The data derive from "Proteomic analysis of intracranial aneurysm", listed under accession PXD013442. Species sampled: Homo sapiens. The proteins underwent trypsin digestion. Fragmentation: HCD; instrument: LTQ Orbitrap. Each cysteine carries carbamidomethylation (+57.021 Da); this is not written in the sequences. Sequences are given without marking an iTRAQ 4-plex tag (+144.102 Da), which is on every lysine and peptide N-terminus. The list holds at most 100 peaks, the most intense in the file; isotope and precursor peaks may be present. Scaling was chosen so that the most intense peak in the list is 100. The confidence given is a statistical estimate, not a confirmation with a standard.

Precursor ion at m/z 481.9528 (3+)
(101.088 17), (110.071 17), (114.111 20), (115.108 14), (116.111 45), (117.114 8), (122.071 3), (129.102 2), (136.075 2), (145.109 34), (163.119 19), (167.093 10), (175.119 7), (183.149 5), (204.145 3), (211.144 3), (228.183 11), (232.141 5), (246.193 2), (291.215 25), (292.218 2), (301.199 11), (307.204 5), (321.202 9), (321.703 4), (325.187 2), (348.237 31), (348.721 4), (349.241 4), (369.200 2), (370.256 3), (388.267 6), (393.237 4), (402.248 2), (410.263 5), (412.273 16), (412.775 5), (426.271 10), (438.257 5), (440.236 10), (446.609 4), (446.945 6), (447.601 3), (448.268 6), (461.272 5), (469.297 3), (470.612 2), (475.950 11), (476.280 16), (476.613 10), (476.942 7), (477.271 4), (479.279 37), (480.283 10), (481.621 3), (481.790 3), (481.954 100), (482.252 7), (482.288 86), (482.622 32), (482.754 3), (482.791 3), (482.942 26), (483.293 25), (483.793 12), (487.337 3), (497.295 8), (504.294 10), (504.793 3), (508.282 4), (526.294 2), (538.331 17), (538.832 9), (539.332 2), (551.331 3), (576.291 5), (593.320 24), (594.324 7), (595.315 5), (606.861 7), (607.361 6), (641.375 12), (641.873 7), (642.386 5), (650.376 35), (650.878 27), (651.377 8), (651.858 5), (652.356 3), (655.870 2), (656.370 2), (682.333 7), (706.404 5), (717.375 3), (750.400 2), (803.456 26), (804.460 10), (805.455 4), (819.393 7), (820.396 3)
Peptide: SHKPLNMGK
Match probability: 0.99
Modifications: only the fixed ones
Elemental formula: C55[13C]9H110N17[15N]3O15S
Theoretical neutral mass: 1442.8393 Da
Precursor error: -1.9 ppm
Observed mass: 1442.837 Da
Order taken from the database: none
Peak assignments:
110.071,imm(H)
114.111,tag reporter
115.108,tag reporter
116.111,tag reporter
117.114,tag reporter
145.109,cleaved tag
204.145,a1
232.141,b1
291.215,y1
292.218,y1 M+1
321.202,b3²⁺
321.703,b3²⁺ M+1
325.187,int(PLN)
348.237,y2
349.241,y2 M+1
369.200,b2
426.271,b5²⁺
475.950,precursor-H2O³⁺
476.280,precursor-NH3³⁺
476.613,precursor-NH3³⁺ M+1
479.279,y3
480.283,y3 M+1
481.954,precursor³⁺
482.288,precursor³⁺ M+1
482.622,precursor³⁺ M+2
538.331,y7²⁺
538.832,y7²⁺ M+1
539.332,y7²⁺ M+2
576.291,y4-NH3
593.320,y4
594.324,y4 M+1
606.861,y8²⁺
607.361,y8²⁺ M+1
706.404,y5
803.456,y6
804.460,y6 M+1